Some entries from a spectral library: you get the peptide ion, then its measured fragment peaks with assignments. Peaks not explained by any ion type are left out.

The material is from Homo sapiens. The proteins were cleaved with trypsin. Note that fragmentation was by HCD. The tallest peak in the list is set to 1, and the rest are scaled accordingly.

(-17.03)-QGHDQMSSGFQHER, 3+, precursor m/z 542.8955
110.07 ... 0.194 = imm. H
120.08 ... 0.918 = imm. F
175.12 ... 0.520 = y1
304.16 ... 0.525 = y2
306.12 ... 0.250 = b3
421.15 ... 0.317 = b4
441.22 ... 0.800 = y3
549.21 ... 1.000 = b5
569.28 ... 0.620 = y4
680.25 ... 0.510 = b6
773.37 ... 0.197 = y6
860.39 ... 0.222 = y7
893.32 ... 0.182 = b9-H2O
Confidence: almost certain, 99%